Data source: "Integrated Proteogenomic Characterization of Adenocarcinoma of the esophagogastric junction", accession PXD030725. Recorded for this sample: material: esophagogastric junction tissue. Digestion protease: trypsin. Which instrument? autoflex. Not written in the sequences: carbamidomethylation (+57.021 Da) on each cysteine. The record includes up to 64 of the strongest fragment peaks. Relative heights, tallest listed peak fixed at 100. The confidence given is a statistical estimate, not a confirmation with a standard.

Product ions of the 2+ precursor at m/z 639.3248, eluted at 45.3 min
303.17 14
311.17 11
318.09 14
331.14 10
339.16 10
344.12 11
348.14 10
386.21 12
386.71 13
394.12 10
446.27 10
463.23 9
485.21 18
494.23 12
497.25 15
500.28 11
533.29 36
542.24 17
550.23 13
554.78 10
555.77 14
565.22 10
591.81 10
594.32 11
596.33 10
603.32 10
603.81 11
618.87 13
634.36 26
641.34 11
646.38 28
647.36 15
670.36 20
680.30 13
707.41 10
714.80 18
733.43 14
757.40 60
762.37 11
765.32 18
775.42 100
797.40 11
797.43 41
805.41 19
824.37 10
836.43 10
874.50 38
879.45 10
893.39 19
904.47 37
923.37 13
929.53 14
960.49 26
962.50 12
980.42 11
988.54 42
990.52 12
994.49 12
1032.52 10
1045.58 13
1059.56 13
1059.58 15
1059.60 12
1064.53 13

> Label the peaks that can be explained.
446.27 y4, 485.21 b5-H2O, 533.29 y5, 646.38 y6, 775.42 y7, 874.50 y8, 988.54 y9, 1059.58 y10

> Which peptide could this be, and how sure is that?
SMANVELSSLAR, probability 99%

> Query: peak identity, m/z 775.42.
Ion y7 is the peak at m/z 775.42: the last 7 residues (ELSSLAR), charge 1+.

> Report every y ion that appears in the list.
y4, y5, y6, y7, y8, y9 and y10.

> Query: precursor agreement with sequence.
The error is -7.4 ppm relative to the theoretical m/z of 639.3295.